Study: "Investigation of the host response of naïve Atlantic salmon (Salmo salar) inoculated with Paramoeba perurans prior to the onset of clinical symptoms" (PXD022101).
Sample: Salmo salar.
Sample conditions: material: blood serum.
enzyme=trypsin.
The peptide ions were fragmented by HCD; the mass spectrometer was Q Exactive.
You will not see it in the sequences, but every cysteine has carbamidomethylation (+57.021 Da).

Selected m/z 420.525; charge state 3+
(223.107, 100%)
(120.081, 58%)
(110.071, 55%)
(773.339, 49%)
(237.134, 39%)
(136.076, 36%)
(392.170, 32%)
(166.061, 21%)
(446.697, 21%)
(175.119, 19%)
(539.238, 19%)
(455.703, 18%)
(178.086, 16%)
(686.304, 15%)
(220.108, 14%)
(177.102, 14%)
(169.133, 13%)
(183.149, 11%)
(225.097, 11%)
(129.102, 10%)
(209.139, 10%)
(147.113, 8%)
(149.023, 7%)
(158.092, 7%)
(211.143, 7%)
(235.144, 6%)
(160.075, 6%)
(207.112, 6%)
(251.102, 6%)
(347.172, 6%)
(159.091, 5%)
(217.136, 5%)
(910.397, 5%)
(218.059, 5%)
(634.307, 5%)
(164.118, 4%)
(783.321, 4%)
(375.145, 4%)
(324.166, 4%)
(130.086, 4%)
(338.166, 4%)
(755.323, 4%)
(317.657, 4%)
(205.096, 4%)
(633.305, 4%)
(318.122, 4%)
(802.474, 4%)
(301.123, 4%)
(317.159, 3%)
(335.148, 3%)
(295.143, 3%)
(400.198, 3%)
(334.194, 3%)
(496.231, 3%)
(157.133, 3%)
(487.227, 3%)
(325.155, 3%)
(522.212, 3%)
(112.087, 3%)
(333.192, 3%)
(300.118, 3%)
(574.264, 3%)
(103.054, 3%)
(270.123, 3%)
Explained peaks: 175.119 y1 +R, 335.148 y2 +C, 392.170 y3 +G, 539.238 y4 +F, 270.123 y4 2+, 686.304 y5 +F, 773.339 y6 +S, 910.397 y7 +H, 455.703 y7 2+, 251.102 b2 +SY, 487.227 b4 +VH, 574.264 b5 +S, 158.092 y1-NH3, 318.122 y2-NH3, 375.145 y3-NH3, 522.212 y4-NH3, 755.323 y6-H2O, 446.697 y7-H2O 2+, 496.231 y8-H2O 2+, 223.107 a2, 177.102 internal FG-CO, 205.096 internal FG, 209.139 internal VH-CO, 218.059 internal GC, 225.097 internal HS, 237.134 internal VH, 295.143 internal FF, 324.166 internal VHS, 400.198 internal YVH, 110.071 imm H, 112.087 imm R-NH3, 120.081 imm F, 136.076 imm Y
Candidates: {"SYVHSFFGCR": "very strong"}
Backbone bonds with an ion: 8 of 9
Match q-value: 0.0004
Protein match: Sulfhydryl oxidase (LOC106584316, A0A1S3PBL0)
Location: 447-456
Organism: Salmo salar
Observed mass: 1258.553 Da
Order not fixed by the main ion series: S1-Y2